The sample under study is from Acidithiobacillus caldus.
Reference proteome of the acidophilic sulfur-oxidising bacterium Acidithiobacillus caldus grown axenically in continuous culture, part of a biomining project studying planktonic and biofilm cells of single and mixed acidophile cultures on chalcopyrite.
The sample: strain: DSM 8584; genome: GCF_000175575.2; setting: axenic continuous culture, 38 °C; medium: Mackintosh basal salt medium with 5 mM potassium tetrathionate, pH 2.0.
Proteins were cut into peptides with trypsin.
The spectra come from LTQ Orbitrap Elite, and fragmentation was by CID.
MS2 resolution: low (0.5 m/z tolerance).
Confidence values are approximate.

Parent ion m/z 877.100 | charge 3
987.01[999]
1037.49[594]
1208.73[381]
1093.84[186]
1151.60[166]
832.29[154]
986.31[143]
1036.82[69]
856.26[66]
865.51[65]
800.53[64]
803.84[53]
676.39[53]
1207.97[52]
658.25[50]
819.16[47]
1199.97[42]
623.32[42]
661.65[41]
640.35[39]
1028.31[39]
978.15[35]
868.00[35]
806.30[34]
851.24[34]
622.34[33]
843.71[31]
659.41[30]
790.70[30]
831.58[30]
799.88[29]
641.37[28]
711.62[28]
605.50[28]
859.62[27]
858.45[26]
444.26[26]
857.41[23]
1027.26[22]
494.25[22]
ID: TLNDLTPIVGGTMNTIHSMTNDQR
Reliability: very likely, 90%
Modifications: none
Chemical formula: C108H181N33O39S2
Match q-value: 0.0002
Precursor neutral mass: 2628.278 Da
Fragment assignments: 1037.49 y19^2, 1093.84 y20^2, 832.29 y15^2, 986.31 y18^2, 1207.97 y22^2, 658.25 b6, 851.24 y7, 444.26 b4